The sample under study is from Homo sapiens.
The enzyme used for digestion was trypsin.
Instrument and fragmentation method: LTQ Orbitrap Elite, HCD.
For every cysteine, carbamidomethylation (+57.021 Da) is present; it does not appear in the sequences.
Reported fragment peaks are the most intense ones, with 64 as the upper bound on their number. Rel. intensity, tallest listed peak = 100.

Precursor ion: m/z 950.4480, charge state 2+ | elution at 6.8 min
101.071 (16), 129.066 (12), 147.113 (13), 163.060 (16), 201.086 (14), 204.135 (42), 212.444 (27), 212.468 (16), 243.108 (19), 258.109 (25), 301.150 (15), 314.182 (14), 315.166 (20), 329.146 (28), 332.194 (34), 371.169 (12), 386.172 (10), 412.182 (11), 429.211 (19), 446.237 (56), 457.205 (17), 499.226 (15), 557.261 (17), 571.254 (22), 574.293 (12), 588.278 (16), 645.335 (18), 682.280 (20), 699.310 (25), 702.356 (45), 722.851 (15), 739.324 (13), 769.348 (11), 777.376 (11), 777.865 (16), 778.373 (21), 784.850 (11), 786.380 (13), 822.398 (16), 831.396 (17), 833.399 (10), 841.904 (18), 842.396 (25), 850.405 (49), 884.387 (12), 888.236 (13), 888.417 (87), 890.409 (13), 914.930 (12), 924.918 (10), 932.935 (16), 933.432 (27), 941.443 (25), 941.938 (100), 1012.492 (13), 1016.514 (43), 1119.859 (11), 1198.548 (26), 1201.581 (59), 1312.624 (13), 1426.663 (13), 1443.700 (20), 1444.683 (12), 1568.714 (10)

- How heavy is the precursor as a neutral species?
  Using (m/z − 1.00728) × 2, the mass is 1898.881 Da.

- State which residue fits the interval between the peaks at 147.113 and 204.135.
  A difference of 57.022 is observed; it matches glycine (G), residue mass 57.021.

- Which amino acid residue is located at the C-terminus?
  Lysine [K].

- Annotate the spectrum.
  941.94 (prec-NH3²⁺); 888.42 (y9); 1201.58 (y12); 446.24 (y4); 850.41 (y17²⁺); 702.36 (y7); 1016.51 (y10); 204.14 (y2); 332.19 (y3); 329.15 (b4); 1198.55 (b12); 258.11 (b3); 699.31 (b7); 941.44 (prec-H2O²⁺); 571.25 (b6); 778.37 (y15-NH3²⁺+i); 315.17 (y3-NH3); 1443.70 (y14); 682.28 (b7-NH3); 429.21 (y4-NH3); 243.11 (QN internal); 645.34 (y6); 841.90 (y17-NH3²⁺); 831.40 (y8); 457.21 (b5); 101.07 (Q immonium); 777.87 (y15-NH3²⁺); 301.15 (a4); 201.09 (b2); 314.18 (y3-H2O); 786.38 (y15²⁺); 147.11 (y1); 1426.66 (y14-NH3); 1312.62 (y13-NH3); 1012.49 (b10); 371.17 (QNQ internal); 884.39 (b9); 574.29 (y5); 129.07 (GA internal); 914.93 (y18²⁺); 777.38 (y15-H2O²⁺); 784.85 (b16²⁺); 1568.71 (b16)

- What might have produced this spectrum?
  #1 AEGAQNQGQKGEGAQNQGK, 0.99

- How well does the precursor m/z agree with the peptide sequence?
  Against the calculated m/z of 950.4488, the error is -0.9 ppm.

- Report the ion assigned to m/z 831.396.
  The m/z 831.396 peak is y8, meaning the last 8 residues (EGAQNQGK), charge 1+.